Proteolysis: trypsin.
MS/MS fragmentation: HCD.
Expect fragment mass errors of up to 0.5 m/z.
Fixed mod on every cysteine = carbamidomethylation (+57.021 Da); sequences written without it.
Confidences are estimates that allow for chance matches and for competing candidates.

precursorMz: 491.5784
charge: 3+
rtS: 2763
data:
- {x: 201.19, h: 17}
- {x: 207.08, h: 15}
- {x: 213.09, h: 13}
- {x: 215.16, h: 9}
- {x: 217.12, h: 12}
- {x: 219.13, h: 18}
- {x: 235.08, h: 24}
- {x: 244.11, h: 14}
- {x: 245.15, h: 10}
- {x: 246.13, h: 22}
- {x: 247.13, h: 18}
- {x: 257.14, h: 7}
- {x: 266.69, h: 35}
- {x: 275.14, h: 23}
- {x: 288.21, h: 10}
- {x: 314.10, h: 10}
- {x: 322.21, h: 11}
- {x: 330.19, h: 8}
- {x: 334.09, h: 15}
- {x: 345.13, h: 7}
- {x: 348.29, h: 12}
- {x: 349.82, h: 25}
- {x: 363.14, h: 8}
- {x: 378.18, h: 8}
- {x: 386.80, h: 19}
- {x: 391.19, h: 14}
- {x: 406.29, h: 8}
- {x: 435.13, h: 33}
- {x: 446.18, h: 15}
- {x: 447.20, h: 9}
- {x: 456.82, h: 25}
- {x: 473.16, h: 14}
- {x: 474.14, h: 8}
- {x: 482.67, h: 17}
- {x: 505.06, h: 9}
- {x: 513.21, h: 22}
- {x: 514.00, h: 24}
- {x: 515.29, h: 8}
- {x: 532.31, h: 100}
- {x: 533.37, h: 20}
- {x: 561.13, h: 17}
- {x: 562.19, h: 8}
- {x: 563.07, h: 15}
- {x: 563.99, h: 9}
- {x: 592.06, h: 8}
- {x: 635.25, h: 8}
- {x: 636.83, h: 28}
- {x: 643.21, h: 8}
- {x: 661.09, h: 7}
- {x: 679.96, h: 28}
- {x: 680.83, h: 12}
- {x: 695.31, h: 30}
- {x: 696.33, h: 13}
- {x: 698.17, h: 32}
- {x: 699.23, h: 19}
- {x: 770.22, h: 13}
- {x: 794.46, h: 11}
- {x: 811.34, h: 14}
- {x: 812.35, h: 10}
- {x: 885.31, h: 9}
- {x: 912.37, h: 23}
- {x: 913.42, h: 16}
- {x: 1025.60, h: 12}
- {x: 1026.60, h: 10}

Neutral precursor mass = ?
M = (m/z − 1.00728) × 3 = 1471.713 Da.

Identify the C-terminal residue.
R (arginine).

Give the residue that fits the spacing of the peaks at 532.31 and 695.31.
Observed 163.00, residue mass 163.06, matched to tyrosine (Y).

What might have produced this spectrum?
NEFNSSVYPFIR, near certain, 99%

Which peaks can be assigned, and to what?
ion	m/z
y4	532.31
y4^2	266.69
y3	435.13
y5	695.31
y11^2	679.96
y4+i	533.37
b2	244.11
b3	391.19
y5+i	696.33
y5^2	348.29
y6	794.46
y2	288.21
b4	505.06
a3	363.14
b5	592.06
y4-NH3	515.29
b6-H2O	661.09

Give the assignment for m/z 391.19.
Identity of m/z 391.19: b3 - the first 3 residues (NEF), charge 1+.

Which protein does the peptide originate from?
Tryptophan synthase alpha chain (trpA, P07601), residues 180 to 191.